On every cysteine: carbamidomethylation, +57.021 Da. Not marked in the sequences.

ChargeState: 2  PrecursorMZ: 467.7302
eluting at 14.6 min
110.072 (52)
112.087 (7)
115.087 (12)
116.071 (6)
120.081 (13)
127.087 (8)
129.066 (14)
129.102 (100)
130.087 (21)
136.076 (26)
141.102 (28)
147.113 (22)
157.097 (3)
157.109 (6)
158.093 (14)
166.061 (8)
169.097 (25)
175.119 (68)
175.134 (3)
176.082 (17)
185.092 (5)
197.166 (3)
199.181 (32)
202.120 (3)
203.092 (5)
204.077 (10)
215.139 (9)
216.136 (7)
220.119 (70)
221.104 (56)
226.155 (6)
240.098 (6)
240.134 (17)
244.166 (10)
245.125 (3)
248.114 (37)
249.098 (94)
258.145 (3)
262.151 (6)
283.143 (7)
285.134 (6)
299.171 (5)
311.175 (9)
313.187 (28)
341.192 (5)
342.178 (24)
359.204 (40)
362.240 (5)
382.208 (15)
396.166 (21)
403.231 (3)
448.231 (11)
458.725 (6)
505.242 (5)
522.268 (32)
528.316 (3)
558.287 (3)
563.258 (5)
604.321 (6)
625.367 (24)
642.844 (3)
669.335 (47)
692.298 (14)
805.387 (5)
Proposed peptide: QHFYPSR (99%)
Modified residues: none | Formula: C43H59N13O11 | Calculated monoisotopic mass: 933.4457 Da | Share of listed intensity explained: 44% | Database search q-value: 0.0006 | Protein: Eukaryotic translation initiation factor 4 gamma 1 (EIF4G1, Q04637) | Residues: 49-55
Interpreted peaks: {"249.098": "b2-NH3", "175.119": "y1", "110.072": "H immonium", "669.335": "y5", "359.204": "y3", "248.114": "b2-H2O", "522.268": "y4", "136.076": "Y immonium", "342.178": "y3-NH3", "396.166": "b3-NH3", "158.093": "y1-NH3", "120.081": "F immonium", "112.087": "R-NH3 immonium", "285.134": "internal HF", "157.109": "y1-H2O", "262.151": "y2", "458.725": "p-H2O(2+)", "505.242": "y4-NH3", "341.192": "y3-H2O", "185.092": "internal PS", "157.097": "internal PS-CO", "245.125": "y2-NH3"}

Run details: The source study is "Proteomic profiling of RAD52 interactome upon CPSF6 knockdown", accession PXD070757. Taxonomy: Homo sapiens. The sample: strain: HEK293T; material: cells; genotype: control shRNA; treatment: RAD52-FLAG bait; extract: anti-FLAG immunoprecipitation. The proteins were cleaved with trypsin. Instrument used: Q Exactive. Fragmentation used: HCD.